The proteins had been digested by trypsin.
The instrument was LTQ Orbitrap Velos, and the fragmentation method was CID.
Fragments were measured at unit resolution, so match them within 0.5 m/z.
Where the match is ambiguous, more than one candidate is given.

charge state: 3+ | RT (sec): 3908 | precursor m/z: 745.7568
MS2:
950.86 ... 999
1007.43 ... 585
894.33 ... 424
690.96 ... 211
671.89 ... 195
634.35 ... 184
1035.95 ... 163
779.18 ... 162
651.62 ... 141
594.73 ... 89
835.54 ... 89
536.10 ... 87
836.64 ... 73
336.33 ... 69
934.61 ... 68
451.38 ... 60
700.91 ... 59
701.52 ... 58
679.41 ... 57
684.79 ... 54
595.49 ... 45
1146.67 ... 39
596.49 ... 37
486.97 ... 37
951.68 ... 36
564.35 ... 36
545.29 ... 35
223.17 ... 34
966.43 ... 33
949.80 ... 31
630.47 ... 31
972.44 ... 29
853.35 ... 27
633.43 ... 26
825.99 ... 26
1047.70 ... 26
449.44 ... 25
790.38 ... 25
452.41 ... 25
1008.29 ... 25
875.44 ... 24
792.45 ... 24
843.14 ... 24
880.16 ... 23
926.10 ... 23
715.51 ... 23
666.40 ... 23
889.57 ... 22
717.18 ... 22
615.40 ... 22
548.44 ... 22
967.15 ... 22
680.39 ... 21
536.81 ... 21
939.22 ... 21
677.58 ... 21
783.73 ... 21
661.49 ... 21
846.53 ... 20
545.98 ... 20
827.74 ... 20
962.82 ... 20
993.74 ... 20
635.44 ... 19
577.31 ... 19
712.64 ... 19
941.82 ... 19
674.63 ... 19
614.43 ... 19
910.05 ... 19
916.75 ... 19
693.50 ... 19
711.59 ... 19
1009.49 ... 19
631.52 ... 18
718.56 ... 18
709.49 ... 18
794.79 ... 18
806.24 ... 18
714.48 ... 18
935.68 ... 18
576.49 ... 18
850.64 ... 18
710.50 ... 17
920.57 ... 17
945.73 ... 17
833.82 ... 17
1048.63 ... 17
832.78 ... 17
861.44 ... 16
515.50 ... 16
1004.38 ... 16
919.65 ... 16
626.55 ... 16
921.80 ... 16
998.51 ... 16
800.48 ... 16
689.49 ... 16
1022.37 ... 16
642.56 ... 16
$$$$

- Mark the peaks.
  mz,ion
223.17,y2
336.33,y3
449.44,y4
564.35,y5
679.41,y6
835.54,y7
934.61,y8
1047.70,y9
1146.67,y10
889.57,b7
594.73,b10^2+
651.62,b11^2+
779.18,b13^2+
894.33,b15^2+
950.86,b16^2+
1007.43,b17^2+
1035.95,b18^2+
661.49,y6-18
715.51,b5-18
680.39,y6 iso1
935.68,y8 iso1
1048.63,y9 iso1

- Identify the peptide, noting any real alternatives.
  (itraq8)-NVGSAGVTVVIVRDDLLGF
Probability: 99%

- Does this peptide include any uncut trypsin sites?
  Missed sites: 1, after R13.

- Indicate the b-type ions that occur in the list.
  b7, b10, b11, b13, b15, b16, b17 and b18.

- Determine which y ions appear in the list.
  y2, y3, y4, y5, y6, y7, y8, y9 and y10.